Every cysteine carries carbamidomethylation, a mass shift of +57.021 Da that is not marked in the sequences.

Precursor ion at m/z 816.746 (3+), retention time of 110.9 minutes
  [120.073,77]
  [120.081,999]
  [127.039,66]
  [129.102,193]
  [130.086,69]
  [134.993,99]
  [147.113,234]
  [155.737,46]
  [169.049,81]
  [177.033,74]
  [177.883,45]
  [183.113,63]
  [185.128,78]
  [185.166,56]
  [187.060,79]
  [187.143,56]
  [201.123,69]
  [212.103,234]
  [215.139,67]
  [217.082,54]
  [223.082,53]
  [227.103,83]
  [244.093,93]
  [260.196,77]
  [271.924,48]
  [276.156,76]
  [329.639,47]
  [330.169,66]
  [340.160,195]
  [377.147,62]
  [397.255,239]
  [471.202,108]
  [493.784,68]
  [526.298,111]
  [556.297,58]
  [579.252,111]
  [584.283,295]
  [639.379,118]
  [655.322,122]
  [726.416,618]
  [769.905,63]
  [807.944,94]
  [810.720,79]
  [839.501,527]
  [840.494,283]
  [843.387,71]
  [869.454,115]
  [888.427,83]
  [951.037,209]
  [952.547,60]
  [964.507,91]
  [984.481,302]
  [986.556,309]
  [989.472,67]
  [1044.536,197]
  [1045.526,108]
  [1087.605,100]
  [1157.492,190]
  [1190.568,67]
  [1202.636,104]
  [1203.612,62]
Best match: MPNQIATLDFNDTFLSIEHLK as its M+1 isotope
Confidence: 0.85
Mods: none
Explained intensity: 68%
Source protein: RNA helicase aquarius (AQR, O60306)
Residues the ladder does not order: M1-Q4, T7-L8, F10-N11
Annotated peaks:
120.081,imm F
129.102,y1-H2O
130.086,y1-NH3
147.113,y1
183.113,internal LS-H2O
185.128,internal IA
187.143,internal TL-CO
201.123,internal LS
212.103,internal PN
215.139,internal TL
217.082,internal DT
260.196,y2
340.160,internal PNQ
377.147,internal DFN
397.255,y3
471.202,b4
493.784,y8++
526.298,y4
584.283,b5
639.379,y5
655.322,b6
726.416,y6
839.501,y7
869.454,b8
984.481,b9
986.556,y8
1044.536,y18-NH3++
1087.605,y9
1202.636,y10

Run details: The sample comes from Homo sapiens. Conditions of this sample: strain: HEK293; material: cells; method: affinity purification LC-MS/MS, Q Exactive. Proteolysis was carried out with trypsin. Peptide fragmentation: HCD.